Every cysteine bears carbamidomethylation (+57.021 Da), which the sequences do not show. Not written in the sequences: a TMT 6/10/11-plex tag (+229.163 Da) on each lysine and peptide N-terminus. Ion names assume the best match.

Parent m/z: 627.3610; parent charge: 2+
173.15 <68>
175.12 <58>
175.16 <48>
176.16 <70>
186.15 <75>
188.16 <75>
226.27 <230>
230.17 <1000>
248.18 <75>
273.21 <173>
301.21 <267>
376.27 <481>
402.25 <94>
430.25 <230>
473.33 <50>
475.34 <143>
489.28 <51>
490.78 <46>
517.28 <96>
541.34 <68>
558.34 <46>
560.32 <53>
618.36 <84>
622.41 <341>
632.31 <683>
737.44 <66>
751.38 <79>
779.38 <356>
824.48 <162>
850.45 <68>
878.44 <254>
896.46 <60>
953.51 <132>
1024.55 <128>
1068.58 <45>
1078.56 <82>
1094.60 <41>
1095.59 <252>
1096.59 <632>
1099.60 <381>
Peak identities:
376.27 y1 +K
475.34 y2 +V
622.41 y3 +F
737.44 y4 +D
824.48 y5 +S
953.51 y6 +E
301.21 b1 +A
430.25 b2 +E
517.28 b3 +S
632.31 b4 +D
779.38 b5 +F
878.44 b6 +V
273.21 a1
402.25 a2
489.28 a3
751.38 a5
850.45 a6
618.36 precursor-H2O++
230.17 whole tag
Call: AESDFVK
Conf.: high
PTMs: only the fixed ones; Elemental formula: C51[13C]8H94N10[15N]2O17; Mass error: +0.4 ppm; Intensity explained: 65%; Bond coverage: 6 of 6; Protein match: Ribosomal RNA processing protein 1 homolog B (RRP1B, Q14684); Position in protein: 638-644; Organism: Homo sapiens

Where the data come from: Taxonomy: Homo sapiens. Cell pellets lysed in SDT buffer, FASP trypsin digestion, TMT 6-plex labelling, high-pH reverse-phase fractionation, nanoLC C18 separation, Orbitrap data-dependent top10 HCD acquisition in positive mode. The sample: strain: SaOS-2; material: osteosarcoma cells; tmt mix: MST4 overexpression and empty vector control, three replicates each. Digestion protease: trypsin. Measured on Orbitrap Fusion (HCD).